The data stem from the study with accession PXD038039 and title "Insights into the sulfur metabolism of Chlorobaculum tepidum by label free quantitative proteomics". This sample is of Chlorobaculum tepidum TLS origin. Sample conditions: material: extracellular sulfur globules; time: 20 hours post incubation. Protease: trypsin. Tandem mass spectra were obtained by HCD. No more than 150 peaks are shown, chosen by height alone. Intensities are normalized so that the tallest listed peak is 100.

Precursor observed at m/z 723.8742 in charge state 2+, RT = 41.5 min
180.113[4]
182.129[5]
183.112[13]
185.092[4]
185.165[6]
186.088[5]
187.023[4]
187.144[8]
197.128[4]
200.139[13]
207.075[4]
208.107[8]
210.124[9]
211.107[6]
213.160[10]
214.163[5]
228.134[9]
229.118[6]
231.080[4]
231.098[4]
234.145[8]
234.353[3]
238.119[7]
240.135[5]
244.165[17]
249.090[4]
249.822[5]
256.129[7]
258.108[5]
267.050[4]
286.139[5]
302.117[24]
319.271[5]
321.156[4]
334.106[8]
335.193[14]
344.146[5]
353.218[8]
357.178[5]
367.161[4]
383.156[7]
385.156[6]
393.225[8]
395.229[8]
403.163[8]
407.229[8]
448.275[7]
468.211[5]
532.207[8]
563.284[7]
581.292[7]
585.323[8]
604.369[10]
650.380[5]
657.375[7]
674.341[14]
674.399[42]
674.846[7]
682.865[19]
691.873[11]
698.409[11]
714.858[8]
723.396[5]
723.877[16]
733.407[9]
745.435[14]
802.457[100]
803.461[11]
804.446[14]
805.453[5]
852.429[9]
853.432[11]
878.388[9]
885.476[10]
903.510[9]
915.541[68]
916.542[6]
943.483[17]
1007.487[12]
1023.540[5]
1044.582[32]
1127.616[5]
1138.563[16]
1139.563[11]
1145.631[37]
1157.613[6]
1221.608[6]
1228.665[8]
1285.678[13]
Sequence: PGM(ox)TELGAPALAFR
Conf.: 99%
Modified residues: oxidation on M3 | Molecular formula: C64H103N17O19S | Calculated mass: 1445.7337 Da | Error: +0.1 ppm | Bonds covered: 7 of 13 | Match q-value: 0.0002 | Source protein: Iron compound ABC transporter, ATP-binding protein (CT0943, Q8KDV1) | Measured neutral mass: 1445.734 Da
Ion assignments: [(802.457, "y8"), (915.541, "y9"), (674.399, "y6"), (1145.631, "y11"), (1044.582, "y10"), (302.117, "b3"), (723.877, "precursor^2"), (745.435, "y7"), (691.873, "precursor-CH4SO^2"), (803.461, "y8 isotope"), (393.225, "y3"), (353.218, "internal APAL"), (532.207, "b5"), (403.163, "b4"), (1228.665, "y12-CH4SO"), (238.119, "b3-CH4SO"), (581.292, "b6-CH4SO"), (657.375, "y6-NH3"), (385.156, "b4-H2O"), (916.542, "y9 isotope"), (240.135, "internal APA"), (1127.616, "y11-H2O"), (468.211, "b5-CH4SO"), (231.098, "internal TE"), (249.090, "internal M(ox)T"), (231.080, "internal M(ox)T-H2O")]
Probably co-isolated: KLDEVIGEM(ox)SM(ox)VAEGVLTSK, 3+, precursor 723.36. Ions: y2 234.145, y3 335.193, y4 448.275, b5 585.323, y6 604.369, b6 698.409, y7 733.407, y8 804.446, y9 903.510